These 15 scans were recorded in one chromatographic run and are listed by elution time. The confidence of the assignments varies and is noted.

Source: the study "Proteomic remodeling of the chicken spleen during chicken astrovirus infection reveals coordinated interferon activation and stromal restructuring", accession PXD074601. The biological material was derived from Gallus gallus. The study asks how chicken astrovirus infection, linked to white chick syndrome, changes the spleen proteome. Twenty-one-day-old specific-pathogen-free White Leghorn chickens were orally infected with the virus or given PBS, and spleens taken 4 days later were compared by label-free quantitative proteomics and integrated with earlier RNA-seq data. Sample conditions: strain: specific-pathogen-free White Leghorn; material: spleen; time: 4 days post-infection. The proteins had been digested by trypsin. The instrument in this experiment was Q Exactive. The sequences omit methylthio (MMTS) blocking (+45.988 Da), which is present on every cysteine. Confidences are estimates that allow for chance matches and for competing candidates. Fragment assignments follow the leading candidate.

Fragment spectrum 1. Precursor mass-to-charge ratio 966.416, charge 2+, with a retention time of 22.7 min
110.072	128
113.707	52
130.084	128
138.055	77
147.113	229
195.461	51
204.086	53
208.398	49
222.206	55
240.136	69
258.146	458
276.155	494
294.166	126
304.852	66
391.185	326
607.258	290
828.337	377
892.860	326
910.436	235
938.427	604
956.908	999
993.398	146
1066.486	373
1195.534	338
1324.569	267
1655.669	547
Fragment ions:
mz,ion
147.113,y1
276.155,y2
391.185,y3
607.258,y5
993.398,y8
294.166,b2
938.427,b8
1066.486,b9
1195.534,b10
1324.569,b11
1655.669,b14
828.337,b14^2+
892.860,b15^2+
130.084,y1-17
258.146,y2-18
910.436,a8
956.908,prec-18^2+
110.072,immonium H
Putative peptide: HREEESAVQEETDDEK picked at isotope +1 - 99%

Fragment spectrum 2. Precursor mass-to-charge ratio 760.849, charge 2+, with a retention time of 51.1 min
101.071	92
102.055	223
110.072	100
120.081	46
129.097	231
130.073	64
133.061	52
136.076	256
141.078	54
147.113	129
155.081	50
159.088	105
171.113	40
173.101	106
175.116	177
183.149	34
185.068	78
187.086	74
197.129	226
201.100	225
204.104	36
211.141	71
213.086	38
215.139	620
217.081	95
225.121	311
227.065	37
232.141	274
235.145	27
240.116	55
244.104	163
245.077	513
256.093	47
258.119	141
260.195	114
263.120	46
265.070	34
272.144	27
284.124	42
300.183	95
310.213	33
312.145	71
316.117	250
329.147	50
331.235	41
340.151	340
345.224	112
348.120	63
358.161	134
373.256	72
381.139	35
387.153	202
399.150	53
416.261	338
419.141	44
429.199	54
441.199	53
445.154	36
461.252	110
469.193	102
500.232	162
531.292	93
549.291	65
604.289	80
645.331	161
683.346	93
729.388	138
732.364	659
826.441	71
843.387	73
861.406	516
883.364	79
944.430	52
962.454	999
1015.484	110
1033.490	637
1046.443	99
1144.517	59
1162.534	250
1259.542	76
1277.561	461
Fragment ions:
mz,ion
232.141,y2
345.224,y3
416.261,y4
531.292,y5
645.331,y6
732.364,y7
861.406,y8
962.454,y9
1033.490,y10
1162.534,y11
1277.561,y12
358.161,b3
1015.484,y10-18
1144.517,y11-18
1259.542,y12-18
225.121,b2-18
340.151,b3-18
469.193,b4-18
102.055,a1
215.139,a2
171.113,internal LG
217.081,internal ES
227.065,internal DE-18
245.077,internal DE
316.117,internal DEA
429.199,internal LDEA
Putative peptide: ELDEATESNDALGR picked at isotope +1 - 99%

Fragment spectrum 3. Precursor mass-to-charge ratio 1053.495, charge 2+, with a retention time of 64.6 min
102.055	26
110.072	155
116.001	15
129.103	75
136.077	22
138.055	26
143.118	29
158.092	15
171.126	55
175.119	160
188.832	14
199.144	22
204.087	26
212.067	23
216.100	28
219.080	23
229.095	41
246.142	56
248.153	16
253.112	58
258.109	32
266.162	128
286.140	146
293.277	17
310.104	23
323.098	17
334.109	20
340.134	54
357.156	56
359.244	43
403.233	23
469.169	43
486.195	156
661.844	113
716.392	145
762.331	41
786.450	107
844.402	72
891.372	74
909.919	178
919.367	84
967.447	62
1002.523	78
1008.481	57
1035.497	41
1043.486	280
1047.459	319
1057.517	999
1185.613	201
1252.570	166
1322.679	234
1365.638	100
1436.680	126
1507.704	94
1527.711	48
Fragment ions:
mz,ion
175.119,y1
359.244,y3
716.392,y6
1057.517,y9
1185.613,y10
1322.679,y11
661.844,y11^2+
844.402,y14^2+
909.919,y15^2+
967.447,y16^2+
286.140,b3
919.367,b8
1047.459,b9
158.092,y1-17
486.195,b5-18
143.118,a2
891.372,a8
1043.486,prec-18^2+
219.080,internal MS
266.162,internal HK
334.109,internal DMS
102.055,immonium E
110.072,immonium H
136.077,immonium Y
Putative peptide: AVDMSYDHKPEDEVELAR picked at isotope +2 - 99%

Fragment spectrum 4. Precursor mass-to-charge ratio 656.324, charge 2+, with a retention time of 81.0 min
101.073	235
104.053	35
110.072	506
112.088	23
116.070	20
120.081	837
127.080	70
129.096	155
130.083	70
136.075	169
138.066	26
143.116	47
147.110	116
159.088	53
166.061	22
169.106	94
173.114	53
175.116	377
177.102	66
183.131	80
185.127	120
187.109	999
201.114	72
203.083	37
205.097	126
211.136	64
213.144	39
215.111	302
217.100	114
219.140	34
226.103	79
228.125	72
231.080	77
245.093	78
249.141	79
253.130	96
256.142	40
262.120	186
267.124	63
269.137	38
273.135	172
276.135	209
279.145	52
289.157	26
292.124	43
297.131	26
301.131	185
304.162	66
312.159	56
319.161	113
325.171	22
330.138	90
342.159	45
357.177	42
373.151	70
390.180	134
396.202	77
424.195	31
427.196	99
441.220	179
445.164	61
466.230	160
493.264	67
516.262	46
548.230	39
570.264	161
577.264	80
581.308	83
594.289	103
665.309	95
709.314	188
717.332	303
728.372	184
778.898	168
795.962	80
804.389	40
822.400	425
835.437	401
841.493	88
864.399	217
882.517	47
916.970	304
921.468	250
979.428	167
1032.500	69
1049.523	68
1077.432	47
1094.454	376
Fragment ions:
mz,ion
147.110,y1
319.161,y3
466.230,y4
594.289,y5
709.314,y6
822.400,y7
921.468,y8
262.120,b2
390.180,b3
577.264,y5-17
804.389,y7-18
1032.500,y9-17
516.262,y9-18^2+
245.093,b2-17
373.151,b3-17
357.177,internal LDQ
120.081,immonium F
Putative peptide: FNQVLDQFGDK picked at isotope +1 - 99%

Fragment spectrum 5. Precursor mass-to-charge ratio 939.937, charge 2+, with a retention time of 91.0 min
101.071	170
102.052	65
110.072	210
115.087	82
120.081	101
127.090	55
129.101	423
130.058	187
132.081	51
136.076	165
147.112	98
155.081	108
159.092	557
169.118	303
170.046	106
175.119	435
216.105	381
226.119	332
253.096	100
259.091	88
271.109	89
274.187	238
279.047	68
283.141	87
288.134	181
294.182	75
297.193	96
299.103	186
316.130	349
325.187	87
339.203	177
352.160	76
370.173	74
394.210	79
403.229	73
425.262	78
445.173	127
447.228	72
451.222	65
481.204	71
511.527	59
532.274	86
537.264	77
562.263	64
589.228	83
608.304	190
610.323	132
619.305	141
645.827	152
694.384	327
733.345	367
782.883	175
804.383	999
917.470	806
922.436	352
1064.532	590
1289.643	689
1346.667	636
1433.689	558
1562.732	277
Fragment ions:
mz,ion
175.119,y1
274.187,y2
403.229,y3
532.274,y4
619.305,y5
733.345,y6
804.383,y7
917.470,y8
1064.532,y9
1289.643,y11
1346.667,y12
1433.689,y13
1562.732,y14
316.130,b2
445.173,b3
589.228,b5
288.134,a2
155.081,internal GP
226.119,internal PQ
259.091,internal EE
283.141,internal GPQ
370.173,internal SGPQ
101.071,immonium Q
120.081,immonium F
159.092,immonium W
Putative peptide: WEESGPQFIANSEEVR picked at isotope +1 - 99%

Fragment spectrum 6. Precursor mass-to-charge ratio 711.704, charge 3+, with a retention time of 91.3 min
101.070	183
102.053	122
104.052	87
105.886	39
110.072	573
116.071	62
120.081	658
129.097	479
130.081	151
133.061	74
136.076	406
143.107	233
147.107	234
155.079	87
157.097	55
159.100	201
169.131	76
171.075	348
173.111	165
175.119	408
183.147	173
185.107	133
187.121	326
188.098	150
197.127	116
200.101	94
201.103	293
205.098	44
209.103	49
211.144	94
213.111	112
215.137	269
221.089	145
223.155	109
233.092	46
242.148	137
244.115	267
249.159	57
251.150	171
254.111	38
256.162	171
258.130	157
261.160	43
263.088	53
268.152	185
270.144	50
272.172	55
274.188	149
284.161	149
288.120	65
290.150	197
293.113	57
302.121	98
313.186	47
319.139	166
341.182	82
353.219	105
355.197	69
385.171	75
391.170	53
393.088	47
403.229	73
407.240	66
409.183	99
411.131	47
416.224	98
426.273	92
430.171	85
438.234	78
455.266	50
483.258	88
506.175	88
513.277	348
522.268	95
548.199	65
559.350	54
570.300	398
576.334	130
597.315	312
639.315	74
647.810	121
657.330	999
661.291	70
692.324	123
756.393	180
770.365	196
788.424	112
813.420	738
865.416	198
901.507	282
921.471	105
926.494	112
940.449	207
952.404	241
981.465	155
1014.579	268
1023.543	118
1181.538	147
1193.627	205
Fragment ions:
mz,ion
175.119,y1
416.224,y4
513.277,y5
570.300,y6
657.330,y7
756.393,y8
813.420,y9
926.494,y10
1023.543,y11
1193.627,y13
597.315,y13^2+
284.161,b3
341.182,b4
200.101,y4-17^2+
639.315,y7-18
256.162,a3
313.186,a4
242.148,internal GIA
288.120,internal TGE
355.197,internal P[+15.9949]GIA
438.234,internal P[+15.9949]GPLG
483.258,internal P[+15.9949]GIAGA
102.053,immonium E
Putative peptide: GLP[+15.9949]GIAGATGEP[+15.9949]GPLGVSGPP[+15.9949]GAR - 70%

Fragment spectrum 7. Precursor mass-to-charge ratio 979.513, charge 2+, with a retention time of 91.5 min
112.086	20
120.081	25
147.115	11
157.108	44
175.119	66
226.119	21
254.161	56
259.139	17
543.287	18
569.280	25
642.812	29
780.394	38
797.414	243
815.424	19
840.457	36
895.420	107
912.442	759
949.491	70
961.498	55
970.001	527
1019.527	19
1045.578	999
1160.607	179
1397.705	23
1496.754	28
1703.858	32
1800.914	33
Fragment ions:
mz,ion
175.119,y1
1045.578,y10
1160.607,y11
1703.858,y16
1800.914,y17
254.161,b2
797.414,b7
912.442,b8
569.280,b10^2+
642.812,b11^2+
1397.705,b12
157.108,y1-18
259.139,y2-17
543.287,y6-17
780.394,b7-17
895.420,b8-17
970.001,prec-18^2+
226.119,internal PQ
112.086,immonium R-17
120.081,immonium F
Putative peptide: RPSELVDDPQFIVGGATR picked at isotope +1 - 99%

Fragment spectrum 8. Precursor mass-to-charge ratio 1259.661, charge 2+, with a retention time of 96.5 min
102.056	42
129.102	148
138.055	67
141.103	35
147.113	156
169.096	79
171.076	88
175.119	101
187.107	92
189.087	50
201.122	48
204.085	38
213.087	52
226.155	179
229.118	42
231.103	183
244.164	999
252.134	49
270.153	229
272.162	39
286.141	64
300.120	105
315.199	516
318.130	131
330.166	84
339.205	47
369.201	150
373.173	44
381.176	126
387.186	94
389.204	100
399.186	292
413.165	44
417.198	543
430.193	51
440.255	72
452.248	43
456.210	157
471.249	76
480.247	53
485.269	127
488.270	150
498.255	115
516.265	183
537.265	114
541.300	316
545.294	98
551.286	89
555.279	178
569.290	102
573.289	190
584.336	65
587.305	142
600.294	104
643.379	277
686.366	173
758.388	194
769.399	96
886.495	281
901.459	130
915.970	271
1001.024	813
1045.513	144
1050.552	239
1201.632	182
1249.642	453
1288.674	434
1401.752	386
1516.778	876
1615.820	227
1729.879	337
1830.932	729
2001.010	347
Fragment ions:
mz,ion
147.113,y1
244.164,y2
315.199,y3
643.379,y6
886.495,y8
1201.632,y11
1288.674,y12
1401.752,y13
1516.778,y14
1729.879,y16
1830.932,y17
915.970,y17^2+
2001.010,y19
1001.024,y19^2+
1050.552,y20^2+
187.107,b2
417.198,b4
516.265,b5
573.289,b6
686.366,b7
901.459,b9
129.102,y1-18
226.155,y2-18
169.096,b2-18
399.186,b4-18
498.255,b5-18
555.279,b6-18
769.399,b8-18
389.204,a4
488.270,a5
545.294,a6
1249.642,prec-18^2+
171.076,internal ST-18
189.087,internal ST
201.122,internal LS
229.118,internal EV
272.162,internal GIT
300.120,internal STE-18
318.130,internal STE
330.166,internal TEV
387.186,internal TEVG
430.193,internal TNVD
102.056,immonium E
Putative peptide: VSTEVGITNVDLSTVDKDQSIAPK picked at isotope +2 - 99%

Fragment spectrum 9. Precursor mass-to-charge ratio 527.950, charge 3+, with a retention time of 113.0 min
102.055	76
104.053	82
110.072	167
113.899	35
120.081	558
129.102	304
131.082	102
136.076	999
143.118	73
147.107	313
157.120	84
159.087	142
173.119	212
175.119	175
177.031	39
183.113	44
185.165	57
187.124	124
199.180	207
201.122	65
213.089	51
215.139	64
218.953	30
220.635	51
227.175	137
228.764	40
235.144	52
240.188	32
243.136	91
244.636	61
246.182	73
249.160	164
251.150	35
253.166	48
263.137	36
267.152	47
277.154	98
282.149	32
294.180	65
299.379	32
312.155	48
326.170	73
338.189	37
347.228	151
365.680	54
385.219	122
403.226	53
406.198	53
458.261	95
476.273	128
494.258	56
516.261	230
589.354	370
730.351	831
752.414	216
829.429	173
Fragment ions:
mz,ion
246.182,y2
347.228,y3
476.273,y4
589.354,y5
752.414,y6
385.219,b3
516.261,b4
730.351,b6
365.680,b6^2+
829.429,b7
129.102,y1-18
458.261,y4-18
253.166,b2-17
183.113,internal TV-18
201.122,internal TV
215.139,internal LE-28
235.144,internal VY-28
243.136,internal LE
249.160,internal YL-28
263.137,internal VY
277.154,internal YL
406.198,internal YLE
102.055,immonium E
104.053,immonium M
136.076,immonium Y
Putative peptide: IRDMVDVYLETVK picked at isotope +1 - 99%

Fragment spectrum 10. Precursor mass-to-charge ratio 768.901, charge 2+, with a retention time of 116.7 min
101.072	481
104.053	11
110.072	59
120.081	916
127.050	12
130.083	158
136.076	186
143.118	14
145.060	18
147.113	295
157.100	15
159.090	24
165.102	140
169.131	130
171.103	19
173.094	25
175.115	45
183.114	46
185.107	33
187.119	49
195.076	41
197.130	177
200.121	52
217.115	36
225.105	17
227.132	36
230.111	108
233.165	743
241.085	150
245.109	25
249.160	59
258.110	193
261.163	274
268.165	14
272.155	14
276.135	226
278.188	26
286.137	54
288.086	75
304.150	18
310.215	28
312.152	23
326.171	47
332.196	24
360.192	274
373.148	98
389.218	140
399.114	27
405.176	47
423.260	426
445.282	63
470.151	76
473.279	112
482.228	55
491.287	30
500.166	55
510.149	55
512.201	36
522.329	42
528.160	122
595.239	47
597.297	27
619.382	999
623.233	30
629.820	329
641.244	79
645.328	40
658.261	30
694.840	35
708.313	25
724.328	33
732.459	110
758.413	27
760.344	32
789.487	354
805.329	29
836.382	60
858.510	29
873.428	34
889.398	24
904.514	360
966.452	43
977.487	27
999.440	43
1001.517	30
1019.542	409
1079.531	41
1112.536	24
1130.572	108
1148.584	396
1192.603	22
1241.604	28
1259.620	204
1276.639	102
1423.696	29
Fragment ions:
mz,ion
147.113,y1
423.260,y3
522.329,y4
619.382,y5
732.459,y6
789.487,y7
904.514,y8
1019.542,y9
1148.584,y10
1276.639,y11
261.163,b2
389.218,b3
805.329,b7
1130.572,y10-18
1259.620,y11-17
629.820,y11-18^2+
233.165,a2
197.130,internal PV
258.110,internal QE
268.165,internal GLP
276.135,internal FQ
310.215,internal LPV
360.192,internal PVY
405.176,internal FQE
473.279,internal LPVY
101.072,immonium Q
120.081,immonium F
136.076,immonium Y
Putative peptide: LFQEDN[+0.9840]GLPVYLK - 99%

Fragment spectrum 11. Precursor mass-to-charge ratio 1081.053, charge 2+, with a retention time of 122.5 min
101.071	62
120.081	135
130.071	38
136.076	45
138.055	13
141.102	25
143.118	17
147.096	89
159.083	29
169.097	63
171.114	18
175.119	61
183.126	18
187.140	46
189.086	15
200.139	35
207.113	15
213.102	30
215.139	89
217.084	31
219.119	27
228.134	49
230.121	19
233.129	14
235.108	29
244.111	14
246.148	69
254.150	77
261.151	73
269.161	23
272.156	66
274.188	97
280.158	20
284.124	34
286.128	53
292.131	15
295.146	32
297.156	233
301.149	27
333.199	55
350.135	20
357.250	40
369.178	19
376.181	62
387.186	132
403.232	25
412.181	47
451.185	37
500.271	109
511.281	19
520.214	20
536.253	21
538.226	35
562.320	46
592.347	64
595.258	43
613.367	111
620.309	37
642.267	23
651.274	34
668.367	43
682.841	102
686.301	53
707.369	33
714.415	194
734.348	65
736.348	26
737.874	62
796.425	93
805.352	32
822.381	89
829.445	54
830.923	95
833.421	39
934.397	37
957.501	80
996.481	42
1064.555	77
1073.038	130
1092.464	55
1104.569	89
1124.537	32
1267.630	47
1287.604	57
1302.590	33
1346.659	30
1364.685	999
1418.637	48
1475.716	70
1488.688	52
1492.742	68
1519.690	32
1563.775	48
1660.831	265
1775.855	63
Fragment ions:
mz,ion
175.119,y1
274.188,y2
403.232,y3
613.367,y5
714.415,y6
829.445,y7
957.501,y8
1104.569,y9
1267.630,y10
1364.685,y11
682.841,y11^2+
1492.742,y12
1563.775,y13
1660.831,y14
830.923,y14^2+
1775.855,y15
215.139,b2
500.271,b5
668.367,b7
796.425,b8
1475.716,y12-17
737.874,y12-18^2+
254.150,b3-18
141.102,internal PA-28
143.118,internal GL-28
169.097,internal PA
171.114,internal GL
189.086,internal DT-28
217.084,internal DT
284.124,internal DPA
297.156,internal PAQ
387.186,internal TGLD
412.181,internal DPAQ
536.253,internal QPYF
651.274,internal PYFQD
101.071,immonium Q
120.081,immonium F
136.076,immonium Y
Putative peptide: ITGLDPAQPYFQDTPIEVR picked at isotope +1 - 99%

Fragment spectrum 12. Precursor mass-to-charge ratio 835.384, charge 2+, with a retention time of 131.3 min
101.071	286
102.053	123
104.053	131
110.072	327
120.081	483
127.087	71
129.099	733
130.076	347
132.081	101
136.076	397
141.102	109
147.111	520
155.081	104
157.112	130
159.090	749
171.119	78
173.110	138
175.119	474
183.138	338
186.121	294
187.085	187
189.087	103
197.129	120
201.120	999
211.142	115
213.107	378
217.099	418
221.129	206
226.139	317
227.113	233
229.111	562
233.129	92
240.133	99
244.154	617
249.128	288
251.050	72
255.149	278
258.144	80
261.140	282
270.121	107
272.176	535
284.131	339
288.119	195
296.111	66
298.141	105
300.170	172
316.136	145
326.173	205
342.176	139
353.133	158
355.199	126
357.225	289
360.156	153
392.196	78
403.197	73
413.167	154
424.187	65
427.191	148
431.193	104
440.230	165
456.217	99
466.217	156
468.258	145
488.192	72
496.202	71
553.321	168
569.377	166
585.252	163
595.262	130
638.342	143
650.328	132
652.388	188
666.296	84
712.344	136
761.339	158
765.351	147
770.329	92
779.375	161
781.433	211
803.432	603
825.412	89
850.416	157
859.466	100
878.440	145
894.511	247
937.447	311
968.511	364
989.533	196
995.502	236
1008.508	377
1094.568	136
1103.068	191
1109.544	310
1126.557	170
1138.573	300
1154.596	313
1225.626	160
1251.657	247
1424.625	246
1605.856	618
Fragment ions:
mz,ion
147.111,y1
296.111,y2
353.133,y3
466.217,y4
595.262,y5
666.296,y6
779.375,y7
850.416,y8
937.447,y9
1109.544,y11
1424.625,y14
761.339,y15^2+
360.156,b3
431.193,b4
227.113,b2-18
403.197,a4
120.081,immonium F
Putative peptide: FPDAETASAIAELGCK picked at isotope +1 - 90%

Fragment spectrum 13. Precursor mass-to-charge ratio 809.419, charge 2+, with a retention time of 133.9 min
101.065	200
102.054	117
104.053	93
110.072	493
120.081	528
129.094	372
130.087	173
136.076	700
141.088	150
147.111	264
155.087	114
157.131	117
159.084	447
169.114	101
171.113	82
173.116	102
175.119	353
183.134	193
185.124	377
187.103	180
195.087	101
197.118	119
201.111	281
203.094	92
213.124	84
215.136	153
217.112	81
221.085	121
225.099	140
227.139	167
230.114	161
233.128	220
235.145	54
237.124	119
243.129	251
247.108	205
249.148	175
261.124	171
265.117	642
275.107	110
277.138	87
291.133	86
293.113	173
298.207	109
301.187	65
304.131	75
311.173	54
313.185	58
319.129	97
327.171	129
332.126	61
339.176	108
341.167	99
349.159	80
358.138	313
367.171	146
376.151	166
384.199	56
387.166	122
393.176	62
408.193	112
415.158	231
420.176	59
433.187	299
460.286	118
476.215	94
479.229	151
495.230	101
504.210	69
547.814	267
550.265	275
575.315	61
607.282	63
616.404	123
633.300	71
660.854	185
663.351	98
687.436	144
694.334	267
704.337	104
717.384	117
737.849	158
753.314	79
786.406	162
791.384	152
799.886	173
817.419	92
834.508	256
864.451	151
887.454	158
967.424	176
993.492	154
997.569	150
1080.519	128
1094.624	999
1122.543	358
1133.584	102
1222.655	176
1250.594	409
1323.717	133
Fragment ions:
mz,ion
147.111,y1
616.404,y6
687.436,y7
834.508,y8
997.569,y9
1094.624,y10
547.814,y10^2+
1323.717,y13
293.113,b2
130.087,y1-17
275.107,b2-18
376.151,b3-18
504.210,b5-18
102.054,a1
265.117,a2
230.114,internal TGA
393.176,internal YTGA
408.193,internal PYF
479.229,internal APYF
550.265,internal PYFAA
663.351,internal PYFAAI
120.081,immonium F
136.076,immonium Y
Putative peptide: EYTGAPYFAAITALK picked at isotope +2 - 90%

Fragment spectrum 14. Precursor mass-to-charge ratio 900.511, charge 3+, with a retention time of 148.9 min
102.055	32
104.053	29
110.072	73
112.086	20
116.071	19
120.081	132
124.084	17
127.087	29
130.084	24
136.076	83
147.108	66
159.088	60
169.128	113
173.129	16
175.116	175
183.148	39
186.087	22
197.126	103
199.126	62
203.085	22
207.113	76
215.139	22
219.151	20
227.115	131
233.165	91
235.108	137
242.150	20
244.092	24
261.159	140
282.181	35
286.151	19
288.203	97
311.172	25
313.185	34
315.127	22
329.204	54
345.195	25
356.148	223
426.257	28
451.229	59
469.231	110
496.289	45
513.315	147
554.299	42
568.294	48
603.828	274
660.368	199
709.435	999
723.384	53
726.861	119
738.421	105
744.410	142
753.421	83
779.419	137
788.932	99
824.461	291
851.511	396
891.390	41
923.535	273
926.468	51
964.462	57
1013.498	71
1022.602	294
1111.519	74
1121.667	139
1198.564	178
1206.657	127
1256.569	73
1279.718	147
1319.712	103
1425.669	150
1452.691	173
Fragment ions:
mz,ion
175.116,y1
288.203,y2
513.315,y5
709.435,y7
824.461,y8
923.535,y9
1022.602,y10
1121.667,y11
1279.718,y13
738.421,b8
851.511,b9
426.257,b9^2+
1206.657,b12
603.828,b12^2+
1319.712,b13
660.368,b13^2+
753.421,b15^2+
788.932,b16^2+
496.289,y5-17
311.172,b7-18^2+
744.410,b15-18^2+
242.150,internal GAI
469.231,internal LPEE
568.294,internal PEELV
102.055,immonium E
112.086,immonium R-17
Putative peptide: GRPVGTAVLPEELVSAVVVDPVPGAIR picked at isotope +2 - 90%

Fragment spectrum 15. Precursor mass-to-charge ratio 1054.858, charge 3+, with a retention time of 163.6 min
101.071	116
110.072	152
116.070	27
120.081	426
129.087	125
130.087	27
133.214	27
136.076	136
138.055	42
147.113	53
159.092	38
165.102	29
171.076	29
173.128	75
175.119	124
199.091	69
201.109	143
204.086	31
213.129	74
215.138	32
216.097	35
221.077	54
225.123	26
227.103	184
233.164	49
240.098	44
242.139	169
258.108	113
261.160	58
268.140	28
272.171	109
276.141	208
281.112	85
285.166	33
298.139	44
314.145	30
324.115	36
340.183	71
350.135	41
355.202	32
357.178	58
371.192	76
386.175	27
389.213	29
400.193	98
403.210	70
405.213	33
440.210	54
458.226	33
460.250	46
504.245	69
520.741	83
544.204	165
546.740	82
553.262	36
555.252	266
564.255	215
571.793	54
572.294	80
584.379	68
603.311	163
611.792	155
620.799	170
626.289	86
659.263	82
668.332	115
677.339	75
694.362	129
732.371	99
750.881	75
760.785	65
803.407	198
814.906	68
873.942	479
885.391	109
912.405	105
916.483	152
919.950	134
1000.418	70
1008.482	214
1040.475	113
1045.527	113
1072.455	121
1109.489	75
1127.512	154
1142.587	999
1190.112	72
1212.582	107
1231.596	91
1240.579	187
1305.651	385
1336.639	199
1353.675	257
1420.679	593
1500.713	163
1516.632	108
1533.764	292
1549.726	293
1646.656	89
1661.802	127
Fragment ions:
mz,ion
175.119,y1
272.171,y2
403.210,y3
732.371,y6
803.407,y7
916.483,y8
1045.527,y9
1142.587,y10
571.793,y10^2+
1305.651,y11
1420.679,y12
1533.764,y13
1661.802,y14
285.166,b2
400.193,b3
626.289,b5
912.405,b8
1040.475,b9
520.741,b9^2+
1127.512,b10
564.255,b10^2+
1240.579,b11
620.799,b11^2+
1353.675,b12
677.339,b12^2+
750.881,b13^2+
814.906,b14^2+
268.140,b2-17
1109.489,b10-18
555.252,b10-18^2+
611.792,b11-18^2+
1336.639,b12-17
668.332,b12-18^2+
919.950,b16-18^2+
101.071,a1
216.097,internal QS
227.103,internal PE
233.164,internal LF-28
261.160,internal LF
314.145,internal GQQ
340.183,internal PEI
357.178,internal QID
504.245,internal FQID
120.081,immonium F
136.076,immonium Y
572.294,y10^2+ isotope
Putative peptide: QRDPETGQQSLLFQIDYPEIAESIMPR picked at isotope +1 - 99%